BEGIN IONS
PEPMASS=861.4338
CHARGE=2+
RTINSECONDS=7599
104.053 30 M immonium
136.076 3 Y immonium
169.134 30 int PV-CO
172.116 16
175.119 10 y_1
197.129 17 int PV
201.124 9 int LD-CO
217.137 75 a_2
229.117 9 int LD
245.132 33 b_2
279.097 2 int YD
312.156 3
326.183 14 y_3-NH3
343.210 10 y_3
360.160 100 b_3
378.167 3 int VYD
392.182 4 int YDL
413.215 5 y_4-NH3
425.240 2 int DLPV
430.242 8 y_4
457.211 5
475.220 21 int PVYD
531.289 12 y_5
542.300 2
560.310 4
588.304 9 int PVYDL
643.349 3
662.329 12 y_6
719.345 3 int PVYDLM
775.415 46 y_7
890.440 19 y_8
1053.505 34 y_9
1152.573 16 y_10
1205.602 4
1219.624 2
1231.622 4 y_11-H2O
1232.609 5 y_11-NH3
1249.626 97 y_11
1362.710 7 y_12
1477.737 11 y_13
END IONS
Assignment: MLDLPVYDLMTSPAR 99%
Calculated monoisotopic mass: 1720.8528 Da | Explained intensity: 94%

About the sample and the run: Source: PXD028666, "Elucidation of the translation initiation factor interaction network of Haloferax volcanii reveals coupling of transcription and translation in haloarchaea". The sample derives from Haloferax volcanii. Nickel-chelating Sepharose affinity eluates dialyzed, trypsin digested, C18 desalted; nanoLC on 50 cm C18 column, Orbitrap Velos Pro, data-dependent CID or HCD MS/MS; Proteome Discoverer SEQUEST search. The sample: material: cytoplasmic extract, nickel affinity eluate; extract: His6-tag co-affinity isolation, tryptic digest. Protease used: trypsin. For these measurements the instrument was LTQ Orbitrap Velos and fragmentation was done by HCD.